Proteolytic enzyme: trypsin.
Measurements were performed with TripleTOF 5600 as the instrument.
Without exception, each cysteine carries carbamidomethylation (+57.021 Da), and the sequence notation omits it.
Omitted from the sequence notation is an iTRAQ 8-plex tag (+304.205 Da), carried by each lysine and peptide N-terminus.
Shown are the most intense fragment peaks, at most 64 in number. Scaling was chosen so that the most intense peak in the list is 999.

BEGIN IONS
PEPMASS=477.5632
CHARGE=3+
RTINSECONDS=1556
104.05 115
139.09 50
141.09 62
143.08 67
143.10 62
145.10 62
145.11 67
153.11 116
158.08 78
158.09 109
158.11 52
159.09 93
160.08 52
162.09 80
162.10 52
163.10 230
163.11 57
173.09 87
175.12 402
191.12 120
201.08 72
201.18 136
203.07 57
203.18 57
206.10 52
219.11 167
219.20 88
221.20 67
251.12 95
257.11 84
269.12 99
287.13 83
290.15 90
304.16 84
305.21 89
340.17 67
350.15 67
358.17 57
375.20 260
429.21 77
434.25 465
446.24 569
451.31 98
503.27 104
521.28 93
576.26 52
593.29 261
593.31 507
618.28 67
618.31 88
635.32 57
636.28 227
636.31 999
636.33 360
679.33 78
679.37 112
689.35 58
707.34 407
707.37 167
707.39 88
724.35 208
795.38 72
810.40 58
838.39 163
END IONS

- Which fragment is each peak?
  104.05 immonium M; 158.09 y1-NH3; 175.12 y1; 191.12 internal FA-CO; 203.07 internal SD; 219.11 internal FA; 287.13 y2-NH3; 304.16 y2; 350.15 internal AMF; 358.17 y3-NH3; 375.20 y3; 429.21 y4-NH3; 434.25 b1; 446.24 y4; 503.27 b2-H2O; 521.28 b2; 593.31 y5; 618.31 b3-H2O; 636.31 b3; 689.35 b4-H2O; 707.34 b4; 724.35 y6; 795.38 y7; 810.40 a5; 838.39 b5

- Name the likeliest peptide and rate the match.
  ESDAMFAAER
Confidence: high